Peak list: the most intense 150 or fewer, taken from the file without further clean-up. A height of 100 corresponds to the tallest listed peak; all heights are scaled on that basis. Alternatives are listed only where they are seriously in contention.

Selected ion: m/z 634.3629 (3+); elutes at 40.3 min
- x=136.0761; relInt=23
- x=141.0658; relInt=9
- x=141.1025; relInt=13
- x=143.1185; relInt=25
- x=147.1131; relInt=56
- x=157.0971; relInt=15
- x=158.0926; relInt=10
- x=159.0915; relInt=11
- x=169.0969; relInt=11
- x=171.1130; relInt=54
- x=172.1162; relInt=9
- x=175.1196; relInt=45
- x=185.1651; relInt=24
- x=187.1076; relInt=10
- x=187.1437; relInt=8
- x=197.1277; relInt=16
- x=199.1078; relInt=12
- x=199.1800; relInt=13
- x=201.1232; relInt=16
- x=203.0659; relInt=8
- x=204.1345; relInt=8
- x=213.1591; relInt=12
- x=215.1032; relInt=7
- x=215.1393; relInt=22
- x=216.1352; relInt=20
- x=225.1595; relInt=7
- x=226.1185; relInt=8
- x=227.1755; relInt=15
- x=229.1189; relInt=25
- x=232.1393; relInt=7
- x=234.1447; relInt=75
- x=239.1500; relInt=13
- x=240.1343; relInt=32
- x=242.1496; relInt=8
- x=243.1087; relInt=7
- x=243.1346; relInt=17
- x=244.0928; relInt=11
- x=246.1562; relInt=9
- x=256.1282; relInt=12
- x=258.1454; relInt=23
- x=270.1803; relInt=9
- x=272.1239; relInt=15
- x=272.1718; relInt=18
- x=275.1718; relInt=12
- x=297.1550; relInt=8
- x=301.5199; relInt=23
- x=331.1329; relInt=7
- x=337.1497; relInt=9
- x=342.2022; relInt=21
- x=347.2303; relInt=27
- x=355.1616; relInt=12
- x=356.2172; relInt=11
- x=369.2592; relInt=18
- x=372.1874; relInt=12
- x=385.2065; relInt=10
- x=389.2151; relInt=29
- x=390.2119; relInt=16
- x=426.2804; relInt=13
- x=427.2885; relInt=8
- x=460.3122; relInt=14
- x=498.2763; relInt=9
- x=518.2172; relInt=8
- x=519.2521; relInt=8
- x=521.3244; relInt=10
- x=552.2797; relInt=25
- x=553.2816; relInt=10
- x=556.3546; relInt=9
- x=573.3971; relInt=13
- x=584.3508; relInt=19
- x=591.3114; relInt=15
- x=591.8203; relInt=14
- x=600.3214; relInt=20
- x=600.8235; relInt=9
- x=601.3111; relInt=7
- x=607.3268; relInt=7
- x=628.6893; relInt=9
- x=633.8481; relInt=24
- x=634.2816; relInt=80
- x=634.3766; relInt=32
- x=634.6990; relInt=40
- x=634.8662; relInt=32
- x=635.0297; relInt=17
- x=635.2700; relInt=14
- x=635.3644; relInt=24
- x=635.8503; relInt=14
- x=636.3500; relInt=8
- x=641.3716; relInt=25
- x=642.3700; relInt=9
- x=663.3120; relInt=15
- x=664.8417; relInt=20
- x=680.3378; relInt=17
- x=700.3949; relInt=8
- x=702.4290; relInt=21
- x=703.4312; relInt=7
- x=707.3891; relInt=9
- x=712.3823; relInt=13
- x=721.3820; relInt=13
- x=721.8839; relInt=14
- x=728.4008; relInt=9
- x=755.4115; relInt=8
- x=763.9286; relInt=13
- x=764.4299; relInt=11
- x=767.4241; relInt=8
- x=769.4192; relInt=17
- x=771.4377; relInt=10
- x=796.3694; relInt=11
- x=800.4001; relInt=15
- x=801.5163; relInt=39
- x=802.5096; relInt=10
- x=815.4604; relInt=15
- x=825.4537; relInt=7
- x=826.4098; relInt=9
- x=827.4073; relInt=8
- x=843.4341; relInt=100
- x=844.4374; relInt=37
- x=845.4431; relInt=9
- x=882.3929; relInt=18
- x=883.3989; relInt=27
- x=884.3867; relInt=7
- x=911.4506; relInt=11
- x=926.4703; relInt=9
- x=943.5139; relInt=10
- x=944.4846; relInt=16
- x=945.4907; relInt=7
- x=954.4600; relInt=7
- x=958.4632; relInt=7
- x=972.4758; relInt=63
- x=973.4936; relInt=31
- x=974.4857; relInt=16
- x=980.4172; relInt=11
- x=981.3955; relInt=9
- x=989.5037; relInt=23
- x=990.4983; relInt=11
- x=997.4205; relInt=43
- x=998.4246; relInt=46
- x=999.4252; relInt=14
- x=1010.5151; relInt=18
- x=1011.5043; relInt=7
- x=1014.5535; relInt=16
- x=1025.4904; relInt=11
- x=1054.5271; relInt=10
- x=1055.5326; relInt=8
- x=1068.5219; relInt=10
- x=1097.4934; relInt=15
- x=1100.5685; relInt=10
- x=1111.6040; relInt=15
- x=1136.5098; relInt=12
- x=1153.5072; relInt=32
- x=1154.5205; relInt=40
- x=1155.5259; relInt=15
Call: RVIGSAGSDEKVELLLSK [near certain]
Mass error: +2.1 ppm
Matched intensity: 34%
Cleavages seen: 14 of 17
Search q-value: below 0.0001
Measured neutral mass: 1900.067 Da
Order taken from the database: R1-I3, S5-A6
Fragment matches: [(147.1131, "y1"), (234.1447, "y2"), (347.2303, "y3"), (460.3122, "y4"), (573.3971, "y5"), (702.4290, "y6"), (801.5163, "y7"), (369.2592, "b3"), (426.2804, "b4"), (584.3508, "b6"), (641.3716, "b7"), (728.4008, "b8"), (843.4341, "b9"), (972.4758, "b10"), (1100.5685, "b11"), (600.3214, "b12^2"), (664.8417, "b13^2"), (721.3820, "b14^2"), (216.1352, "y2-18"), (239.1500, "b2-17"), (826.4098, "b9-17"), (954.4600, "b10-18"), (591.3114, "b12-18^2"), (712.3823, "b14-18^2"), (769.4192, "b15-17^2"), (825.4537, "b16-18^2"), (556.3546, "a6"), (944.4846, "a10"), (628.6893, "p-17^3"), (240.1343, "internal-IGS-18"), (258.1454, "internal-IGS"), (270.1803, "internal-VIG"), (342.2022, "internal-VEL"), (356.2172, "internal-ELL"), (427.2885, "internal-LLLS"), (600.8235, "b12^2 iso1"), (642.3700, "b7 iso1"), (703.4312, "y6 iso1"), (721.8839, "b14^2 iso1"), (827.4073, "b9-17 iso1"), (844.4374, "b9 iso1"), (845.4431, "b9 iso2"), (945.4907, "a10 iso1")]

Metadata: The analysed material came from Streptomyces peucetius subsp. caesius. Digestion protease: trypsin. MS/MS on Q Exactive HF, fragmentation by HCD.